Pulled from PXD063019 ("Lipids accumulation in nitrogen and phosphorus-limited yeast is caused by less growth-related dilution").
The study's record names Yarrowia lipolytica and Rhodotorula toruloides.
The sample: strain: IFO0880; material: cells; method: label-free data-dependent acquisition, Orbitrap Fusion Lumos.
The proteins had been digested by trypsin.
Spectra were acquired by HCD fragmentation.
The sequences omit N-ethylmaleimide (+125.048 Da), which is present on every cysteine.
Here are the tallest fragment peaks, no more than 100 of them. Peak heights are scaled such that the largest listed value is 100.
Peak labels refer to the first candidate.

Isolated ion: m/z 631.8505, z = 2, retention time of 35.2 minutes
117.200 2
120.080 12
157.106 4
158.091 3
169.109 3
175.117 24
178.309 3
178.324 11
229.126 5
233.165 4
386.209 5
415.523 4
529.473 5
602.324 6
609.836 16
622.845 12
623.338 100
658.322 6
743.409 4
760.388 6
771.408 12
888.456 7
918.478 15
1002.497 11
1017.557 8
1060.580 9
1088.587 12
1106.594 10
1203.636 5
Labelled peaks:
175.117 → y1 +R
1106.594 → y11
658.322 → b7
771.408 → b8 +L
386.209 → b8 2+
918.478 → b9 +F
1017.557 → b10 +V
1088.587 → b11 +A
157.106 → y1-H2O
158.091 → y1-NH3
229.126 → y2-NH3
622.845 → p-H2O 2+
623.338 → p-NH3 2+
120.080 → F immonium
Matches:
#1 RGTGQSALFVAR	99%
Molecular formula: C54H91N19O16; Theoretical neutral mass: 1261.6891 Da; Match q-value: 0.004; Neutral mass: 1261.686 Da; Order not fixed by the main ion series: G2-A7